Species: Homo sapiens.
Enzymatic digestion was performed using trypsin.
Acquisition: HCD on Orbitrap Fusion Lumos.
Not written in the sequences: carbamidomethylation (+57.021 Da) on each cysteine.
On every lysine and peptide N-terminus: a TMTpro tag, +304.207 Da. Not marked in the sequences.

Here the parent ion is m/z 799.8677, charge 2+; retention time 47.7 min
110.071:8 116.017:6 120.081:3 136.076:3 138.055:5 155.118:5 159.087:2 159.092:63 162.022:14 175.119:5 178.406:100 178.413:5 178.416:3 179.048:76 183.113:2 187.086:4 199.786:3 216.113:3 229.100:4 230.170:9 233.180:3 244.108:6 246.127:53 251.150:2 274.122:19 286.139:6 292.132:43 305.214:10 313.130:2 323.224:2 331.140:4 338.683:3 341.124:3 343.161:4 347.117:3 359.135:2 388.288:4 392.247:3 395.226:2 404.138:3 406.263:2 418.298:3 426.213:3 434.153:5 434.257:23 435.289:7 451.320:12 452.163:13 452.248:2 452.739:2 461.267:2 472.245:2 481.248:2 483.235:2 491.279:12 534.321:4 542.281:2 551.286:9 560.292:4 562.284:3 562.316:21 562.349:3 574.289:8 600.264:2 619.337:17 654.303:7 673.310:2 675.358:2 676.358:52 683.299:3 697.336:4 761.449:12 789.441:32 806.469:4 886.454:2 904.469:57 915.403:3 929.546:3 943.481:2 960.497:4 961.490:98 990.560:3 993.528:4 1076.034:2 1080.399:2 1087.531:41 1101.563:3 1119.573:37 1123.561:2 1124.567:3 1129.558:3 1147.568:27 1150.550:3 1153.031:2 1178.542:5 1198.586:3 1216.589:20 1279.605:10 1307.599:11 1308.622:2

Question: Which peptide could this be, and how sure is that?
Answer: EGAGGLDGWCLC
ID confidence: 0.99
Close rivals: nothing close

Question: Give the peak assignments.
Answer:
y1+	179.048
y2+	292.132
y3+	452.163
b1+	434.257
b2+	491.279
b3+	562.316
b4+	619.337
b5+	676.358
b6+	789.441
b7+	904.469
b8+	961.490
b9+	1147.568
b10+	1307.599
y2-H2O+	274.122
y3-H2O+	434.153
b7-H2O+	886.454
b8-H2O+	943.481
b9-H2O+	1129.558
a1+	406.263
a3+	534.321
a6+	761.449
a9+	1119.573
a10+	1279.605
internal GW-CO	216.113
internal GW	244.108
internal GLD	286.139
internal GGLD	343.161
internal WC	347.117
internal DGW	359.135
internal GWC	404.138
Imm-W	159.092
intact tag	305.214

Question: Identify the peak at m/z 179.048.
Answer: It is y1+ at m/z 179.048: the last residue (C), charge 1+.

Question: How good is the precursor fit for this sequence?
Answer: The computed m/z is 799.8668; the error is therefore +1.2 ppm.

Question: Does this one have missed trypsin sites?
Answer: The peptide contains none.